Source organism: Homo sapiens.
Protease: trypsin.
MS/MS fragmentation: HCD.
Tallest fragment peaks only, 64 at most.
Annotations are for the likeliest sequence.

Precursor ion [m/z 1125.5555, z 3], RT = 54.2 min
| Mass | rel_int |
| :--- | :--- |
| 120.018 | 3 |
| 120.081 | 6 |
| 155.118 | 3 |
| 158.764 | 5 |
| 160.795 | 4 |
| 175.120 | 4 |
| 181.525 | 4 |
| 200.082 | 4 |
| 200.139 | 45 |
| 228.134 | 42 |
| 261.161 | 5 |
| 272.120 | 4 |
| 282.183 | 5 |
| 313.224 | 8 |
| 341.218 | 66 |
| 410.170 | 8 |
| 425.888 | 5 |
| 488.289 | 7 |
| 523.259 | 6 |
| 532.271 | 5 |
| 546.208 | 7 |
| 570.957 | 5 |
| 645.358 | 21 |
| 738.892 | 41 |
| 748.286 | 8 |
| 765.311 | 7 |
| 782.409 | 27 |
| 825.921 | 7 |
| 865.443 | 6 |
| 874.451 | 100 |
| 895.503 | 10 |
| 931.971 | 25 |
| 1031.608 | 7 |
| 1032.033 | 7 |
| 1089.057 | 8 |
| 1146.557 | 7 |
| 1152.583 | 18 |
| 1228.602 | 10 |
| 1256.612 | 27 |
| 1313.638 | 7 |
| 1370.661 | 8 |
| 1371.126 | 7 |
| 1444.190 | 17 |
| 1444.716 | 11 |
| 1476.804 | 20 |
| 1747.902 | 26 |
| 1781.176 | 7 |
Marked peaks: imm F 120.081, y1 175.120, a2 200.139, b2 228.134, internal LF 261.161, a3 313.224, b3 341.218, internal FFD 410.170, b4 488.289, internal LFFD 523.259, y4 532.271, y5 645.358, y12(2+) 738.892, y13(2+) 782.409, y14(2+) 825.921, y15-H2O(2+) 865.443, y15(2+) 874.451, y7 895.503, y16(2+) 931.971, y18(2+) 1032.033, y19(2+) 1089.057, y20(2+) 1146.557, y9 1152.583, y22(2+) 1256.612, y24(2+) 1370.661, y25(2+) 1444.190, y12 1476.804, y15 1747.902
Best hit: NLLFFDLGYDNSLDPSSPQVQEHILEVER
ID confidence: 0.99
Competing matches: none in contention
Formula: C151H228N38O50
Calculated mass: 3373.6467 Da
Explained intensity: 84%
Backbone bonds with an ion: 18 of 28
Protein: Galactosylceramide sulfotransferase (GAL3ST1, Q99999)
Position in protein: 216-244
Protein's organism: Homo sapiens
Order not fixed by the main ion series: N1-L2, D6-L7, G8-Y9, S12-L13, P18-V20, Q21-E22, H23-I24, E26-E28